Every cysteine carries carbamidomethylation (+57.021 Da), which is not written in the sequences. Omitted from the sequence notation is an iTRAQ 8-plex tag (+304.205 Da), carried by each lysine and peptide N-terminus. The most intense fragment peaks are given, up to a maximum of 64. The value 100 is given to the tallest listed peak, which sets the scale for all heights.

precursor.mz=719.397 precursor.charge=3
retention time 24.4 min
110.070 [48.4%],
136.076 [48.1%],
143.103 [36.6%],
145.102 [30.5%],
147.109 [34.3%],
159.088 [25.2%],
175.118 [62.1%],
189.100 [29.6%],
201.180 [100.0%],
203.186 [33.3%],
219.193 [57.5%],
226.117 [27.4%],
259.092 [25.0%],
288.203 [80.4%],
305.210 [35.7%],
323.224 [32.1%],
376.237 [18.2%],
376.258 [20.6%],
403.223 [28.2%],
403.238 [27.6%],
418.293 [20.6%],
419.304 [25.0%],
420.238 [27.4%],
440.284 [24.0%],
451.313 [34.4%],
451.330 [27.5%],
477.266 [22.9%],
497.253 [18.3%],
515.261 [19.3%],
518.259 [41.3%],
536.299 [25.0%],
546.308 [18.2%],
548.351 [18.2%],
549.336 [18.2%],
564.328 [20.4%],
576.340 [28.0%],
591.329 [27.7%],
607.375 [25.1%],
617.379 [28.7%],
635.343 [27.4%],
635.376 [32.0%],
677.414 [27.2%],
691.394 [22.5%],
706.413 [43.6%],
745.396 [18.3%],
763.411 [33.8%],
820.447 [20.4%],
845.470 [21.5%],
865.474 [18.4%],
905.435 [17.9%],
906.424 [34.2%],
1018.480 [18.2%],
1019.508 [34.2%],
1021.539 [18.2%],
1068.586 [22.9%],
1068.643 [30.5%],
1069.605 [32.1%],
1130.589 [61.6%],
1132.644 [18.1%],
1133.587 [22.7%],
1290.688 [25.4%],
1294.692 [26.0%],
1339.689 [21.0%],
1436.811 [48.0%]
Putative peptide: ATSAAGTPQPLLQVNDLR
Posterior probability: 90%
Mods: only the fixed ones; Chemical formula: C86[13C]7H158N27[15N]O30; Matched intensity: 21%; Backbone bonds with an ion: 7 of 17; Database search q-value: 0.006; Neutral mass: 2155.169 Da
Annotation: 175.118 [y1], 288.203 [y2], 305.210 [cleaved tag], 403.223 [y3], 420.238 [y7-H2O(2+)], 477.266 [y8-NH3(2+)], 546.308 [b3-H2O], 564.328 [b3], 635.376 [b4], 706.413 [b5], 763.411 [b6]

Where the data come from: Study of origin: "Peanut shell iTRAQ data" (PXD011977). Taxonomy: Arachis hypogaea. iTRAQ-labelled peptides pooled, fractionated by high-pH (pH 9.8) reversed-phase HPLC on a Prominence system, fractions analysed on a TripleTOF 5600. The sample: run type: fraction series; material: shell; extract: high-pH reversed-phase peptide fraction; itraq channels: mixed treatment conditions. The peptides come from proteins digested with trypsin. MS instrument: TripleTOF 5600.